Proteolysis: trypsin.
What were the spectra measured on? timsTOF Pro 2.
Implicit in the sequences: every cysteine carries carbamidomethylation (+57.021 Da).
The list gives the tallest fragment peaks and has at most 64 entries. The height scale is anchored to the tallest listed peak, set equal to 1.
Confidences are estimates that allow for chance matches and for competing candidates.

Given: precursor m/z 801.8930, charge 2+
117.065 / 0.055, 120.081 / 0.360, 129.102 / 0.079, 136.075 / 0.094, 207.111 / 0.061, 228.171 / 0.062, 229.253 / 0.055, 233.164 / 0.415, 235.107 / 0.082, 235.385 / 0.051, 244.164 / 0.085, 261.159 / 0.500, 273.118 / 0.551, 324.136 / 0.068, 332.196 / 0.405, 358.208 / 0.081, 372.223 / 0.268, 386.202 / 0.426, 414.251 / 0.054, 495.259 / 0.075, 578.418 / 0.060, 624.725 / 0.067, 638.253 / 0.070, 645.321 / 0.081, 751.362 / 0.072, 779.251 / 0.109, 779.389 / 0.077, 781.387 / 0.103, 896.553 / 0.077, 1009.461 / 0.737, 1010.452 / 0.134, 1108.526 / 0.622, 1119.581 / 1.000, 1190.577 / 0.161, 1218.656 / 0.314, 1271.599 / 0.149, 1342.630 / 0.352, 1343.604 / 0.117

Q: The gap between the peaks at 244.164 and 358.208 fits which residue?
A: Gap of 114.044 observed, consistent with residue mass 114.043 for asparagine (N).

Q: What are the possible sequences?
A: FLAYVSNYEASNPK (99%)

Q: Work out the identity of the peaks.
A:
m/z 244.164: y2
m/z 358.208: y3
m/z 645.321: y6
m/z 1009.461: y9
m/z 1108.526: y10
m/z 1271.599: y11
m/z 1342.630: y12
m/z 261.159: b2
m/z 332.196: b3
m/z 495.259: b4
m/z 129.102: y1-H2O
m/z 233.164: a2
m/z 207.111: internal-AY-CO
m/z 235.107: internal-AY
m/z 273.118: internal-ASN
m/z 120.081: imm. F
m/z 136.075: imm. Y

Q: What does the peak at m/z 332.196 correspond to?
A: At m/z 332.196: b3, corresponding to the first 3 residues (FLA), charge 1+.

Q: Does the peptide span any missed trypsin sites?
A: No missed sites.

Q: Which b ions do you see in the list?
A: b2, b3 and b4.